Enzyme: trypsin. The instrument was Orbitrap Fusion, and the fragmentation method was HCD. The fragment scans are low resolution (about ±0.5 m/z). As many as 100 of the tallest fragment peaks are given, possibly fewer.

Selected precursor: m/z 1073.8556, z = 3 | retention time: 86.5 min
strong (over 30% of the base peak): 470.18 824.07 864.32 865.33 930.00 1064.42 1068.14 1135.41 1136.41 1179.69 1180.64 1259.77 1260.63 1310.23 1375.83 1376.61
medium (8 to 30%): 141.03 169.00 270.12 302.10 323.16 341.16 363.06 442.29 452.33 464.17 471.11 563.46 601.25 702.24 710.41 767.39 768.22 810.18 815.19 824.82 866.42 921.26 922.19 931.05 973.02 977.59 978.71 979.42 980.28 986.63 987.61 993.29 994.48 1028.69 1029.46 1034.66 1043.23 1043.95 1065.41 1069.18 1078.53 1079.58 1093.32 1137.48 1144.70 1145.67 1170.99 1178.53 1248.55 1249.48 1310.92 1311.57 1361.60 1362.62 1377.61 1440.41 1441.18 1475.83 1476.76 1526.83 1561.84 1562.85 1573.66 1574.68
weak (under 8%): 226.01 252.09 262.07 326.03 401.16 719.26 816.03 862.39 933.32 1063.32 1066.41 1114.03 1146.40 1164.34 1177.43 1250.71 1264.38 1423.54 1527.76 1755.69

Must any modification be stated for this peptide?
Yes, report carbamidomethylation on C8 and carbamidomethylation on C10.

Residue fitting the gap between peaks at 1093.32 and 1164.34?
The difference is 71.02, which corresponds to alanine (A), residue mass 71.04.

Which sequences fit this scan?
1. PATAEMTC[Carbamidomethyl]AC[Carbamidomethyl]AVNRLPDIIAAEPGFVTTDK - high

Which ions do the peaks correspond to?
{"141.03": "a_2", "169.00": "b_2", "252.09": "b_3-H2O", "262.07": "y_2", "270.12": "b_3", "323.16": "b_4-H2O", "341.16": "b_4", "363.06": "y_3", "464.17": "y_4", "470.18": "b_5", "471.11": "b_5 iso1", "563.46": "y_5", "601.25": "b_6", "702.24": "b_7", "710.41": "y_6", "767.39": "y_7", "768.22": "y_7 iso1", "824.07": "b_15^2+", "862.39": "b_8", "864.32": "y_8", "865.33": "y_8 iso1", "922.19": "y_17^2+", "930.00": "b_17^2+", "933.32": "b_9", "977.59": "b_18-H2O^2+", "979.42": "y_18^2+", "986.63": "b_18^2+", "993.29": "y_9", "1028.69": "y_19^2+", "1043.23": "b_19^2+", "1064.42": "y_10", "1065.41": "y_10 iso1", "1068.14": "p-H2O^3+", "1078.53": "b_20^2+", "1093.32": "b_10", "1114.03": "b_21^2+", "1135.41": "y_11", "1136.41": "y_11 iso1", "1146.40": "b_11-H2O", "1164.34": "b_11", "1178.53": "b_22^2+", "1179.69": "y_22^2+", "1248.55": "y_12", "1249.48": "y_12 iso1", "1259.77": "y_23^2+", "1310.23": "y_24^2+", "1361.60": "y_13", "1375.83": "y_25^2+", "1440.41": "y_26^2+", "1475.83": "y_27^2+", "1476.76": "y_14", "1561.84": "y_29^2+", "1573.66": "y_15", "1574.68": "y_15 iso1"}

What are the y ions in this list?
y2, y3, y4, y5, y6, y7, y8, y9, y10, y11, y12, y13, y14, y15, y17, y18, y19, y22, y23, y24, y25, y26, y27 and y29.